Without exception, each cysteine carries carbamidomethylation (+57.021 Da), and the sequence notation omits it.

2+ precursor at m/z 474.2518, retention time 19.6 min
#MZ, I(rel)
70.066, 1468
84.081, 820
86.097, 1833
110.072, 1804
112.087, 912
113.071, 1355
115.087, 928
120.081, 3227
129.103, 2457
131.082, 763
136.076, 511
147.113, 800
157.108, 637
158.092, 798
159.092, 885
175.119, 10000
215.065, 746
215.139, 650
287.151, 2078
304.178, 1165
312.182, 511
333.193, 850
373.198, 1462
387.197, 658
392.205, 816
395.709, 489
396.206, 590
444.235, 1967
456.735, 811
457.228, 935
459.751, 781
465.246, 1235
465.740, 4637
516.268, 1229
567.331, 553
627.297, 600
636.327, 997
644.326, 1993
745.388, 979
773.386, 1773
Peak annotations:
175.12 → y1 +R
312.18 → y2 +H
516.27 → y4 +GF
644.33 → y5 +Q
304.18 → b2 +FR
636.33 → b5 +QGF
773.39 → b6 +H
387.20 → b6++
157.11 → y1-H2O
158.09 → y1-NH3
627.30 → y5-NH3
392.21 → y6-NH3++
287.15 → b2-NH3
745.39 → a6
465.25 → precursor-H2O++
465.74 → precursor-NH3++
110.07 → immonium H
112.09 → immonium R-NH3
120.08 → immonium F
Possible identities: {"FRQGFHR": "98%"}
Modifications: none
Mass error: +0.5 ppm
Source protein: Mannitol 1-phosphate dehydrogenase (MPDH1, D7FMJ8)
Position in protein: 87-93

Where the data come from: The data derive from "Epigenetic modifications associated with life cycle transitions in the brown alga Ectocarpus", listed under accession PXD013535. Derived from Ectocarpus siliculosus. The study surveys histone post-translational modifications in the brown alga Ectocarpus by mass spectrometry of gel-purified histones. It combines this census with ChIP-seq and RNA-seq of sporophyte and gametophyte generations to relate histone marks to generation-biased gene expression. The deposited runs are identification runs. Conditions of this sample: strain: Ec32; material: histones from isolated nuclei; extract: acid-extracted histones, SDS-PAGE gel band, protease digest. The proteins had been digested by trypsin. Run on Q Exactive HF-X, fragmented with HCD.